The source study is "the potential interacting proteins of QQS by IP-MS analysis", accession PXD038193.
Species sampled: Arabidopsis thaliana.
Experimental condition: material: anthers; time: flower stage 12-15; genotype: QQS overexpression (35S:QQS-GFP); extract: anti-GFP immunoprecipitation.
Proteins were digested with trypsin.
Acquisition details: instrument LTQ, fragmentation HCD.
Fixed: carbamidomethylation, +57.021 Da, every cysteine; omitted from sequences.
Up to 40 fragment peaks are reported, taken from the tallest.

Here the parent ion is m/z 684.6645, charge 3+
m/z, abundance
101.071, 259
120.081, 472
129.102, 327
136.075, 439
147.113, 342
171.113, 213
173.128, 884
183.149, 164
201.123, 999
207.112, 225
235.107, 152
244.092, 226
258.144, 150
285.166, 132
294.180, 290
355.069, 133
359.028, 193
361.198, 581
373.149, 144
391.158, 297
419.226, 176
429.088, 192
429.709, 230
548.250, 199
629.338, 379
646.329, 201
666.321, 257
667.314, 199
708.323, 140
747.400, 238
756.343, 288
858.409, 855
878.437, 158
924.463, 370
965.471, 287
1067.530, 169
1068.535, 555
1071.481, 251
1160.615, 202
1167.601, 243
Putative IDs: {"QRPVCDPAGNVPDAVDWR": "90%"}
PTMs: only the fixed ones; Share of listed intensity explained: 22%; Bonds covered: 6 of 17; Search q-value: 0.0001; Observed mass: 2050.972 Da
Marked peaks: 361.20 (y2); 646.33 (y5); 858.41 (y7); 429.71 (y7++); 285.17 (b2); 756.34 (b6); 548.25 (b10++); 101.07 (a1)